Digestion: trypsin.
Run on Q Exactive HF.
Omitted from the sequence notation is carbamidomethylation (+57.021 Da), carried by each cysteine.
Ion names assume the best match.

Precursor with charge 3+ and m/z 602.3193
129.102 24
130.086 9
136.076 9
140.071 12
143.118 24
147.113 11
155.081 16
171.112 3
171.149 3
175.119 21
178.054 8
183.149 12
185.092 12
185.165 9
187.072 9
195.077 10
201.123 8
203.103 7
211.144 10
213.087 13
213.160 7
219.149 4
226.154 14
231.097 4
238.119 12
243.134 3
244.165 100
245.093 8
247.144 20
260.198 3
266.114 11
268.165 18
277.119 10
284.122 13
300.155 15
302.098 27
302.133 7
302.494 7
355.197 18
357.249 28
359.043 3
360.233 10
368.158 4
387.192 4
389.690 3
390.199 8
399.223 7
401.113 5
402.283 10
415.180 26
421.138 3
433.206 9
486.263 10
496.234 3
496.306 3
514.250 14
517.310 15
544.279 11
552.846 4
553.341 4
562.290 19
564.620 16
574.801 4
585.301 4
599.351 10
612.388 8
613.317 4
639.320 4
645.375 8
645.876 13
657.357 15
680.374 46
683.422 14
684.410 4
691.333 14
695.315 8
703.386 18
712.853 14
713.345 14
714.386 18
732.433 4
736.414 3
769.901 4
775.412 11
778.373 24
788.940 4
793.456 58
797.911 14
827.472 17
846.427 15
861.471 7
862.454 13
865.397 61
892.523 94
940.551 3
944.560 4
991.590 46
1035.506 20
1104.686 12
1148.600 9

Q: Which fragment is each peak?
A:
147.11 y1
360.23 y3
562.29 y5
691.33 y6
778.37 y7
389.69 y7^2
865.40 y8
433.21 y8^2
1035.51 y10
1148.60 y11
574.80 y11^2
639.32 y12^2
712.85 y13^2
797.91 y15^2
846.43 y16^2
564.62 y16^3
211.14 b2
268.17 b3
657.36 b6
827.47 b8
940.55 b9
129.10 y1-H2O
130.09 y1-NH3
544.28 y5-H2O
183.15 a2
300.16 ELG internal
390.20 IFE internal

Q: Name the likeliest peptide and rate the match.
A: IPGIFELGISSQ[Deamidated]SDRGK
Match probability: 0.99